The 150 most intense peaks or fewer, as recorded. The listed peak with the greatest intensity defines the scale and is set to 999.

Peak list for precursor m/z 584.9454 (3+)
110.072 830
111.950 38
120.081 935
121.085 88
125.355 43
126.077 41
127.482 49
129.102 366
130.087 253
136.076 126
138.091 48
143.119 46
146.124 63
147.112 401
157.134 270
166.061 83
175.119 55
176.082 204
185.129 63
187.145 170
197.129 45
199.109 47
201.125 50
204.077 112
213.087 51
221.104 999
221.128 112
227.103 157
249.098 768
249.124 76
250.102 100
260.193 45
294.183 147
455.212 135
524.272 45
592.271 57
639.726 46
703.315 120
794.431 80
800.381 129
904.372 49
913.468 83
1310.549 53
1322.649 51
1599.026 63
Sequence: (pyro)-QHPELDHLFEETFK (high, 99%)
PTMs: cyclisation to pyroglutamate on the N-terminus
Chemical formula: C81H113N19O25
Calculated mass: 1751.8155 Da
Share of listed intensity explained: 75%
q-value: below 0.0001
Neutral mass: 1751.814 Da
Order taken from the database: Q1-H2, P3-D6, F9-E10, E11-T12
Annotated peaks: 221.10 a2 | 120.08 imm(F) | 110.07 imm(H) | 249.10 b2 | 147.11 y1 | 129.10 y1-H2O | 130.09 y1-NH3 | 227.10 internal PE | 294.18 y2 | 455.21 internal PELD | 800.38 y6 | 703.32 b6 | 221.13 internal TF-CO | 250.10 b2 isotope | 121.09 imm(F) isotope | 913.47 y7 | 249.12 internal TF | 592.27 internal PELDH | 199.11 internal PE-CO | 524.27 y4

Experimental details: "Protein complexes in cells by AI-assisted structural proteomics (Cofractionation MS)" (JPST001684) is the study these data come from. Sample: Bacillus subtilis subsp. subtilis str. 168. Sample conditions: strain: 168. Protease used: trypsin. The spectra were recorded on Q Exactive.